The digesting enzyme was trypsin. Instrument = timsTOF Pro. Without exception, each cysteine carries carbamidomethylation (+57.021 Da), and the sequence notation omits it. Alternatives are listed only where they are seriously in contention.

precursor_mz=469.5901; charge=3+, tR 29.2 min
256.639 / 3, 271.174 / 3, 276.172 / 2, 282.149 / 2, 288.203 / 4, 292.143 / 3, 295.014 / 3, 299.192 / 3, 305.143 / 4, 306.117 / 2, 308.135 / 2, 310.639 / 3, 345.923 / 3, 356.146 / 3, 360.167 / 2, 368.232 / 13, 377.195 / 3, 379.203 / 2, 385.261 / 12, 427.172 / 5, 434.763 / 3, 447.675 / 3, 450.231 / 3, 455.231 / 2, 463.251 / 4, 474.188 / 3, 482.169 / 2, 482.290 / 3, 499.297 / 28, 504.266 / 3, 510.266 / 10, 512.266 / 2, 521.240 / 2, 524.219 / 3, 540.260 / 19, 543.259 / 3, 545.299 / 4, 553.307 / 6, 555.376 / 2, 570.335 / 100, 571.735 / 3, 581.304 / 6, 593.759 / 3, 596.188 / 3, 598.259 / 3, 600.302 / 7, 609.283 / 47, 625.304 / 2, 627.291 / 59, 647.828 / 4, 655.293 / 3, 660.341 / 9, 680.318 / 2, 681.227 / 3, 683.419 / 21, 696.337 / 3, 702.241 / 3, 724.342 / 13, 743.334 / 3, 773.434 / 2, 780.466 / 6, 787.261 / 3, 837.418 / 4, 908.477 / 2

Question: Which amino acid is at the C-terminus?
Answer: R, arginine.

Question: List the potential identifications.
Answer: M[+15.9949]AHAISPIANPLR 99%

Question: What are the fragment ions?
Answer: {"y2-NH3": 271.174, "y2": 288.203, "b6-H2O++": 305.143, "y3-NH3": 368.232, "y3": 385.261, "b4": 427.172, "y9-NH3++": 482.290, "y4": 499.297, "a5": 512.266, "b5": 540.260, "y5-NH3": 553.307, "y5": 570.335, "b6-H2O": 609.283, "b6": 627.291, "b7-CH4SO": 660.341, "y6": 683.419, "b7": 724.342, "b8-CH4SO": 773.434, "y7": 780.466, "b8": 837.418, "b9": 908.477}